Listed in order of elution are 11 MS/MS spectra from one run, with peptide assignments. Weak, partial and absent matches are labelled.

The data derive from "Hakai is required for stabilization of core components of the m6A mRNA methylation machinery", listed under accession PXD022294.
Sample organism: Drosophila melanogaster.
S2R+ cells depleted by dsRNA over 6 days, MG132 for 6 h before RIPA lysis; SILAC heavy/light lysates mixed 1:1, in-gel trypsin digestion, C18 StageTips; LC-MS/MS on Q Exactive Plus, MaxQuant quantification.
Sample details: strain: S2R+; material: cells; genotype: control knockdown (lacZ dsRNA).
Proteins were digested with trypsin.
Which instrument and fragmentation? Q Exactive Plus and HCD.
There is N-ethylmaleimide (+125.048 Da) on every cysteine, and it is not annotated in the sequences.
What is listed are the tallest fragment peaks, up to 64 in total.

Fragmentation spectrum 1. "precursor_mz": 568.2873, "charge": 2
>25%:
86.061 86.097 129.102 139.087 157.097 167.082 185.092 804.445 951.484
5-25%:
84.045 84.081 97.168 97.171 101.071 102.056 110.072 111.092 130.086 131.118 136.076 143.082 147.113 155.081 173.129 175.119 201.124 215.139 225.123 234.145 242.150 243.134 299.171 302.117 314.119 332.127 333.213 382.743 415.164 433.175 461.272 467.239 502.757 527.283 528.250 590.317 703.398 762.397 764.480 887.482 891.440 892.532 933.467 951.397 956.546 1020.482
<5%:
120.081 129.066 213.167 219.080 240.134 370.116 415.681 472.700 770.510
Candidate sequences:
1) (ac)-AAM(ox)TIEQVSK (likely)
Ion assignments: imm. E-H2O 84.045, imm. K-NH3 84.081, a1 86.061, imm. L/I 86.097, imm. Q 101.071, imm. E 102.056, y1-H2O 129.102, y1-NH3 130.086, y1 147.113, a2 157.097, b2-H2O 167.082, b2 185.092, int(TI) 215.139, int(AM(ox)) 219.080, int(IE-H2O) 225.123, y2 234.145, int(IE) 243.134, b3-H2O 314.119, b3 332.127, y3 333.213, b4-H2O 415.164, b4 433.175, y4 461.272, y8-H2O++ 467.239, y9-H2O++ 502.757, b5-H2O 528.250, y5 590.317, y6 703.398, y7 804.445, y8-CH4SO 887.482, y8-H2O 933.467, y8 951.484

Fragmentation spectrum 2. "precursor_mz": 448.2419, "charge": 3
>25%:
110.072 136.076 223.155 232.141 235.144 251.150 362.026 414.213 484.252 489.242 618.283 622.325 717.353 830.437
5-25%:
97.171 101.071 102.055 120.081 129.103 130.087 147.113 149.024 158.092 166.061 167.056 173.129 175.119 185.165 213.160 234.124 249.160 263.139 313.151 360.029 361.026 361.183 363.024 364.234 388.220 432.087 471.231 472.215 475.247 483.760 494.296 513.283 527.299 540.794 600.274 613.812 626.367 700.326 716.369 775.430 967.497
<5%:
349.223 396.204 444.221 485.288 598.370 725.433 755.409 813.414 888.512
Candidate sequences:
1) VYIHIVEQQ(deam)GR (near certain)
Formula: C60H95N17O18
Matched intensity: 77%
Ion assignments: imm. Q 101.071, imm. E 102.055, imm. H 110.072, imm. Y 136.076, y1-NH3 158.092, y1 175.119, int(IV-CO) 185.165, int(IV) 213.160, int(IH-CO) 223.155, y2 232.141, a2 235.144, int(IH) 251.150, b2 263.139, y3 361.183, int(IHI) 364.234, int(YIH) 414.213, y4-H2O 471.231, y4-NH3 472.215, y8-H2O++ 475.247, y8++ 484.252, a4 485.288, y4 489.242, b4 513.283, int(YIHI) 527.299, y9++ 540.794, a5 598.370, y5-H2O 600.274, y10-NH3++ 613.812, y5 618.283, y10++ 622.325, b5 626.367, y6-NH3 700.326, y6 717.353, b6 725.433, y7-NH3 813.414, y7 830.437, y8 967.497

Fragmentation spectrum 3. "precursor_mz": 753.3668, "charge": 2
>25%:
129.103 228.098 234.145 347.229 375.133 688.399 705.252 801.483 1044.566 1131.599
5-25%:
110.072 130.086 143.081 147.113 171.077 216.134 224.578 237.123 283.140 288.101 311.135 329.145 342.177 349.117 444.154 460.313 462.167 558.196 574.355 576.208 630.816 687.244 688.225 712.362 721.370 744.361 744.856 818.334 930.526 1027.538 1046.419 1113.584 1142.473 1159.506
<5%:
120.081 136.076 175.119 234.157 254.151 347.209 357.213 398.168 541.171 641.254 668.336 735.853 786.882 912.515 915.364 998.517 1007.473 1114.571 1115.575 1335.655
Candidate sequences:
1) (+26)-SGGM(ox)SNELNNIISK (very likely)
Matched intensity: 88%
Ion assignments: y1-H2O 129.103, y1-NH3 130.086, a2 143.081, y1 147.113, b2 171.077, y2-H2O 216.134, b3 228.098, y2 234.145, b4-CH4SO 311.135, int(LNN) 342.177, y3 347.229, int(M(ox)SN) 349.117, b4 375.133, b5-CH4SO 398.168, b5-H2O 444.154, y4 460.313, b5 462.167, b6-H2O 558.196, y5 574.355, b6 576.208, y11-H2O++ 630.816, b7-CH4SO 641.254, y12++ 668.336, b7-H2O 687.244, b7-NH3 688.225, y6 688.399, b7 705.252, precursor-CH4SO++ 721.370, precursor-H2O++ 744.361, precursor-NH3++ 744.856, y7 801.483, b8 818.334, y8-H2O 912.515, y8 930.526, y9-NH3 1027.538, y9 1044.566, b10 1046.419, y10-H2O 1113.584, y10-NH3 1114.571, y10-NH3 M+1 1115.575, y10 1131.599, b11-NH3 1142.473, b11 1159.506, y12 1335.655

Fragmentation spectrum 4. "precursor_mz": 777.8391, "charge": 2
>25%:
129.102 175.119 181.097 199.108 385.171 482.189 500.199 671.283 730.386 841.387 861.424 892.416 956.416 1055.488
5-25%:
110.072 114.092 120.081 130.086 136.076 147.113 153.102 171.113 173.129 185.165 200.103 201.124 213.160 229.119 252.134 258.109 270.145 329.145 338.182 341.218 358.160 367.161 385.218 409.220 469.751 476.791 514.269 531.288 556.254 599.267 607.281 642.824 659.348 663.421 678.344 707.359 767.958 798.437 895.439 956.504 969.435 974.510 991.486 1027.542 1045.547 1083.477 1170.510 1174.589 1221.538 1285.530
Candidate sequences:
1) (ac)-VGADDVDGIDM(ox)AYR (likely)
Ion assignments: a1 114.092, imm. Y 136.076, a2 171.113, y1 175.119, b2-H2O 181.097, b2 199.108, int(ID-CO) 201.124, int(ID) 229.119, b3-H2O 252.134, b3 270.145, y2 338.182, b4-H2O 367.161, b4 385.171, y3 409.220, b5-H2O 482.189, b5 500.199, y4 556.254, b6 599.267, y5-CH4SO 607.281, y5 671.283, y7 841.387, y8-CH4SO 892.416, y8 956.416, y9-CH4SO 991.486, y9 1055.488, y10 1170.510, y11-CH4SO 1221.538, y11 1285.530

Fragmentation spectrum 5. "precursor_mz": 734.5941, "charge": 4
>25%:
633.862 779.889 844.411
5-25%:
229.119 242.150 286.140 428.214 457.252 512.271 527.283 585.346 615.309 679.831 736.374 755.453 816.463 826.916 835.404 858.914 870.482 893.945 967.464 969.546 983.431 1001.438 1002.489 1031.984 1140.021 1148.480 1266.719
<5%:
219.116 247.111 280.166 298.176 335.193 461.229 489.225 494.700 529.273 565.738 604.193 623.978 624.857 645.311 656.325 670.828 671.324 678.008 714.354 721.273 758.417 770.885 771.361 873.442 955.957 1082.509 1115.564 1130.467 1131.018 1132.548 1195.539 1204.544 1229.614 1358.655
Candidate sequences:
1) AAVGEVEDTEM(ox)VESIENLEDTKGHSTK via the M+1 peak (near certain)
Formula: C120H196N32O51S
Matched intensity: 55%
Ion assignments: int(M(ox)V-CO) 219.116, int(EV) 229.119, b3 242.150, int(M(ox)V) 247.111, int(VGE) 286.140, y3 335.193, b5 428.214, b6 527.283, y5 529.273, y11++ 615.309, y17+++ 645.311, b7 656.325, y12-H2O++ 670.828, y12-NH3++ 671.324, y12++ 679.831, y13++ 736.374, y7 758.417, y14-H2O++ 770.885, y14++ 779.889, y15-H2O++ 835.404, y15++ 844.411, y8 873.442, y16++ 893.945, y17++ 967.464, b10-H2O 983.431, b10 1001.438, y9 1002.489, y18++ 1031.984, y19++ 1082.509, y10 1115.564, b11-H2O 1130.467, y20-H2O++ 1131.018, y20++ 1140.021, b11 1148.480, y21-H2O++ 1195.539, y21++ 1204.544, y11 1229.614, y12 1358.655

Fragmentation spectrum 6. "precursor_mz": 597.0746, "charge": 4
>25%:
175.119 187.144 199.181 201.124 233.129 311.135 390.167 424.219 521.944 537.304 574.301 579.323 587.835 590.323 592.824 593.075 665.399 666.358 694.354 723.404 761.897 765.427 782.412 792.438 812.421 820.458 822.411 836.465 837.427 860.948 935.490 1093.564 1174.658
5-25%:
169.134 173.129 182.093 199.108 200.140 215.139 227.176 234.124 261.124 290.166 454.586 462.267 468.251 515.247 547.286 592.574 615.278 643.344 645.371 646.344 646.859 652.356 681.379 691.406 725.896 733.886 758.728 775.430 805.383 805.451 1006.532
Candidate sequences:
1) QAE(-h2o)LLKPTSTQISAIQDFREK (very likely)
Formula: C105H173N29O34
Matched intensity: 55%
Ion assignments: int(IS-CO) 173.129, b2-H2O 182.093, int(PT) 199.108, int(LL-CO) 199.181, int(IS) 201.124, int(LL) 227.176, y4++ 290.166, b3 311.135, b4 424.219, y7++ 468.251, int(PTSTQ) 515.247, b5 537.304, y9++ 547.286, y15+++ 574.301, y4 579.323, b11++ 590.323, precursor-H2O++++ 592.574, precursor-NH3++++ 592.824, precursor-NH3++++ M+1 593.075, b12++ 646.859, b6 665.399, b13-H2O++ 681.379, y5 694.354, b14++ 725.896, y13++ 761.897, y6-NH3 805.383, y14++ 812.421, y6 822.411, y15++ 860.948, y7 935.490, y8 1006.532, y9 1093.564

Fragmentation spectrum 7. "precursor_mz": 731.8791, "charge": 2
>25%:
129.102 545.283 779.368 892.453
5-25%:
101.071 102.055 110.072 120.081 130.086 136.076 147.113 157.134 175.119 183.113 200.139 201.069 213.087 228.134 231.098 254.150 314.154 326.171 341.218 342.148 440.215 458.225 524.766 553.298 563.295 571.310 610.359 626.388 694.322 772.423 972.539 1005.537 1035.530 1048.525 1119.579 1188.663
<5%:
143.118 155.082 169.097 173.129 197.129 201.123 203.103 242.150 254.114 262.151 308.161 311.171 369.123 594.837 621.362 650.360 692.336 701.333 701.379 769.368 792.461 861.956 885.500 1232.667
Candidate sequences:
1) ETLNLISEW(ox)VSR (likely)
Ion assignments: a1 102.055, int(IS-CO) 173.129, y1 175.119, int(IS-H2O) 183.113, int(LN-CO) 200.139, int(IS) 201.123, a2 203.103, b2-H2O 213.087, int(LN) 228.134, b2 231.098, y2 262.151, b3-H2O 326.171, int(LNL) 341.218, b4-H2O 440.215, b4 458.225, y4-H2O 545.283, b5-H2O 553.298, y4 563.295, b5 571.310, y5 692.336, y6 779.368, y7 892.453, y8 1005.537, y9 1119.579, y10 1232.667

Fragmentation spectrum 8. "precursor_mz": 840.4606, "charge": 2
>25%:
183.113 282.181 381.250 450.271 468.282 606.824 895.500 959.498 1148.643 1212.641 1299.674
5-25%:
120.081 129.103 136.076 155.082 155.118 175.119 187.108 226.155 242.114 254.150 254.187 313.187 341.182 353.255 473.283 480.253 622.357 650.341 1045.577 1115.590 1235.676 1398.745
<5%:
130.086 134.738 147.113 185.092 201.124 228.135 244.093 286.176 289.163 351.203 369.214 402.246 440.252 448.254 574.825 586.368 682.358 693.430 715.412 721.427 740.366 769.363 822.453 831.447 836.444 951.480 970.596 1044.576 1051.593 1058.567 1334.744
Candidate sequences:
1) (+26)-VGVVSPGVPM(ox)EIALNR (very likely)
Matched intensity: 89%
Ion assignments: int(PG) 155.082, a2 155.118, y1 175.119, b2 183.113, int(SP) 185.092, int(VS) 187.108, int(LN) 228.135, int(SPG) 242.114, int(PGV) 254.150, a3 254.187, b3 282.181, int(VVS) 286.176, y2 289.163, int(VSPG) 341.182, int(PGVP) 351.203, a4 353.255, b4 381.250, y3 402.246, y8-CH4SO++ 448.254, b5-H2O 450.271, b5 468.282, y4 473.283, y8++ 480.253, y11-CH4SO++ 574.825, y5 586.368, y11++ 606.824, b7 622.357, y12++ 650.341, a8 693.430, y6 715.412, b8 721.427, y8-CH4SO 895.500, y8 959.498, y10-CH4SO 1051.593, y9 1058.567, y10 1115.590, y11-CH4SO 1148.643, y11 1212.641, y12-CH4SO 1235.676, y12 1299.674, y13-CH4SO 1334.744, y13 1398.745

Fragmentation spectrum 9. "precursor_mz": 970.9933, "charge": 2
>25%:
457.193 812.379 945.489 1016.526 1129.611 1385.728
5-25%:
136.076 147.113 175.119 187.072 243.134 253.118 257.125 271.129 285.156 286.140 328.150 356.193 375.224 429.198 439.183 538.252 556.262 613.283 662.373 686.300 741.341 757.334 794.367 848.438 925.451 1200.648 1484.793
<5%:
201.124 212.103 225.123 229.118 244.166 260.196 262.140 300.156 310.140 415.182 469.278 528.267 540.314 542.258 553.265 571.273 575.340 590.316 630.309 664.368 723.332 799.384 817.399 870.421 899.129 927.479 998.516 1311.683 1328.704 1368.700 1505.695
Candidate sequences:
1) (ac)-DLGEVGQAIAPGESSIDLK (very likely)
Formula: C83H137N21O32
Matched intensity: 87%
Ion assignments: y1 147.113, int(GE) 187.072, int(SI) 201.124, int(EV) 229.118, a2 243.134, b2-H2O 253.118, int(GQA) 257.125, y2 260.196, b2 271.129, int(VGQ) 285.156, int(GEV) 286.140, a3 300.156, b3-H2O 310.140, b3 328.150, int(VGQA) 356.193, y3 375.224, a4 429.198, b4-H2O 439.183, b4 457.193, a5 528.267, b5-H2O 538.252, b5 556.262, int(PGESSI) 571.273, y5 575.340, b6 613.283, y6 662.373, b7-H2O 723.332, b7 741.341, b8-H2O 794.367, b8 812.379, y8 848.438, y9-H2O 927.479, y9 945.489, y10-H2O 998.516, y10 1016.526, y11 1129.611, y12 1200.648, y13-NH3 1311.683, y13 1328.704, y14-NH3 1368.700, y14 1385.728, y15 1484.793

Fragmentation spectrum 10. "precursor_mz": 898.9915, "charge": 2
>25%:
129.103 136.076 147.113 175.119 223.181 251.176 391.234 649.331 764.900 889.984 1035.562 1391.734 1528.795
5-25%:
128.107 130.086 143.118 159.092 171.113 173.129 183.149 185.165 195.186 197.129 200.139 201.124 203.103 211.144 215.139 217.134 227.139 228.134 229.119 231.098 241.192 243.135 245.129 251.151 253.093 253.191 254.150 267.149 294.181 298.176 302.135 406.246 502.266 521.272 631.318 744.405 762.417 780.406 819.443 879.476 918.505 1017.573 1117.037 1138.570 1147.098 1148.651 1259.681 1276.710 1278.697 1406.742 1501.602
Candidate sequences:
1) (ac)-LLHDQLGVVNFQPFK (likely)
Ion assignments: a1 128.107, y1-H2O 129.103, y1-NH3 130.086, int(LG-CO) 143.118, y1 147.113, int(LG) 171.113, int(PF-CO) 217.134, a2 241.192, int(PF) 245.129, int(LH) 251.151, b2-H2O 251.176, int(HD) 253.093, y2 294.181, y3 391.234, b3 406.246, y4-NH3 502.266, b4 521.272, b5-H2O 631.318, b5 649.331, b6-H2O 744.405, b6 762.417, y13++ 764.900, y6 780.406, b7 819.443, y7 879.476, precursor-H2O++ 889.984, b8 918.505, b9 1017.573, y9 1035.562, y10 1148.651, y11-NH3 1259.681, y11 1276.710, b11 1278.697, y12 1391.734, b12 1406.742, y13 1528.795

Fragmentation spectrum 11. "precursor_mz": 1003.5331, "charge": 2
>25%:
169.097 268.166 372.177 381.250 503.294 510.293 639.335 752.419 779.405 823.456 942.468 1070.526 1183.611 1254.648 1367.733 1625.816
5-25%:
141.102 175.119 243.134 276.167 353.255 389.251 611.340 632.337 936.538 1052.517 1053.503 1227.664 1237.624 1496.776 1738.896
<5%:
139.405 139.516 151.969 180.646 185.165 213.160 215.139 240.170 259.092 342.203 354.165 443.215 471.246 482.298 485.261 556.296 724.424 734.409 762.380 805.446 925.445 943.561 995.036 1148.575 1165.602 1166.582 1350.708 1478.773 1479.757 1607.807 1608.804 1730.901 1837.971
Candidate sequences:
1) (+26)-AAVIEELALQYFENLTR (very likely)
Matched intensity: 98%
Ion assignments: a2 141.102, b2 169.097, y1 175.119, int(VI-CO) 185.165, int(VI) 213.160, int(LT) 215.139, a3 240.170, int(IE) 243.134, int(EE) 259.092, b3 268.166, y2 276.167, int(VIE) 342.203, a4 353.255, int(IEE-H2O) 354.165, int(IEE) 372.177, b4 381.250, y3 389.251, int(EELA) 443.215, int(VIEE) 471.246, a5 482.298, int(IEEL) 485.261, y4 503.294, b5 510.293, a6 611.340, y5 632.337, b6 639.335, a7 724.424, b7-H2O 734.409, b7 752.419, y6-NH3 762.380, y6 779.405, b8-H2O 805.446, b8 823.456, y7-NH3 925.445, b9 936.538, y7 942.468, y8-H2O 1052.517, y8-NH3 1053.503, y8 1070.526, y9-H2O 1165.602, y9-NH3 1166.582, y9 1183.611, b11 1227.664, y10-NH3 1237.624, y10 1254.648, y11-NH3 1350.708, y11 1367.733, y12-H2O 1478.773, y12-NH3 1479.757, y12 1496.776, y13-H2O 1607.807, y13-NH3 1608.804, y13 1625.816, b15 1730.901, y14 1738.896, y15 1837.971